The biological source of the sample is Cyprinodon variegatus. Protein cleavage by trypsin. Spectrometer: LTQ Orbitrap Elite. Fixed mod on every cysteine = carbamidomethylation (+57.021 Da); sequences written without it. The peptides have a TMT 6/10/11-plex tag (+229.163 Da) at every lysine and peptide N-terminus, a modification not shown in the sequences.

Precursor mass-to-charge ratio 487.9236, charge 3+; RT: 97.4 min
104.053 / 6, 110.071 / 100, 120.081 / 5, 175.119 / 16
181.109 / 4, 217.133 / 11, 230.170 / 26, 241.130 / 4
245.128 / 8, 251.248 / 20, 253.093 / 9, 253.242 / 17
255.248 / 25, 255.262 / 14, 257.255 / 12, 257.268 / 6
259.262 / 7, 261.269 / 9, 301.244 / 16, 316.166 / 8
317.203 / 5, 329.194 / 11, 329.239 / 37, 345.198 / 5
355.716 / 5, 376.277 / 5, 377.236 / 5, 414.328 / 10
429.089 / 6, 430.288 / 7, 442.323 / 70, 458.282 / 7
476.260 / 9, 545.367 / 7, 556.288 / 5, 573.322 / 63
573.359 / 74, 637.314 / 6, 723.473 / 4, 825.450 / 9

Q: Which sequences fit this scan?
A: VIMHDPFAM(ox)R
Probability correct: 0.85
Next best: VIMHDP(ox)FAMR (0.10)

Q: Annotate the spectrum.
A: [(104.053, "M immonium"), (110.071, "H immonium"), (120.081, "F immonium"), (175.119, "y1"), (217.133, "internal PF-CO"), (230.170, "tag ion"), (245.128, "internal PF"), (253.093, "internal HD"), (301.244, "a1"), (316.166, "internal PFA"), (329.194, "y3-CH4SO"), (329.239, "b1"), (355.716, "b4 2+"), (414.328, "a2"), (442.323, "b2"), (476.260, "y4-CH4SO"), (545.367, "a3"), (573.359, "b3"), (637.314, "y5"), (825.450, "b5")]

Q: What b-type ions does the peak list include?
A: b1, b2, b3, b4 and b5.